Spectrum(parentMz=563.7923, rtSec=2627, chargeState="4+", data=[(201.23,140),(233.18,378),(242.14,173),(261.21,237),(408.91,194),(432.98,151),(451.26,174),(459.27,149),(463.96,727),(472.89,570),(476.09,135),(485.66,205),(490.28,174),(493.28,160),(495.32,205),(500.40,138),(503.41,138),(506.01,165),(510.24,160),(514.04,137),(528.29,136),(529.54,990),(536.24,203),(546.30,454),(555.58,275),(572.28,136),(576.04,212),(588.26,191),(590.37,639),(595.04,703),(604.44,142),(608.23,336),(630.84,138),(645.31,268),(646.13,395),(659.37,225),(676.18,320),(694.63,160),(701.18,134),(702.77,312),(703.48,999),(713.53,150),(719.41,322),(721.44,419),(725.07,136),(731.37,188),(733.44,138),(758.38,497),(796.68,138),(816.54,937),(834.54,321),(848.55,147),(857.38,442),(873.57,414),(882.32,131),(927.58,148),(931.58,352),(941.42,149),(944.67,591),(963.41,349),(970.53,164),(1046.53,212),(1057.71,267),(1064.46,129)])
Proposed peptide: FLLDDDEDTMIQLLSSLKR (confident, 99%)
Molecular formula: C98H162N24O34S
Bonds covered: 10 of 18
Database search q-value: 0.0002
Precursor neutral mass: 2251.140 Da
Marked peaks: {"233.18": "a2", "261.21": "b2", "408.91": "y7^2", "472.89": "y8^2", "503.41": "y4", "529.54": "y9^2", "590.37": "y5", "595.04": "y10^2", "604.44": "b5", "702.77": "y12^2 or y18^3", "703.48": "y6", "816.54": "y7", "927.58": "y8-17", "944.67": "y8", "963.41": "b8", "1057.71": "y9", "1064.46": "b9"}

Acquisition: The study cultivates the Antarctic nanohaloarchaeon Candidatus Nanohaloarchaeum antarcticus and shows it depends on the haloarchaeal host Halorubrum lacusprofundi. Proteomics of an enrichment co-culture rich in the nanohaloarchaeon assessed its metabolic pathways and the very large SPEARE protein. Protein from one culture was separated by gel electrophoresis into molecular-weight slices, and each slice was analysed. Sample conditions: run type: fraction series; organism: Candidatus Nanohaloarchaeum antarcticus with Halorubrum lacusprofundi (enrichment co-culture); material: cells (whole cell protein extract); extract: SDS-PAGE gel slice, in-gel trypsin digest; fraction: gel slice below 52 kDa. Protease used: trypsin. The mass spectrometer was Orbitrap Fusion Lumos. Fragment masses are of low resolution, good to about 0.5 m/z.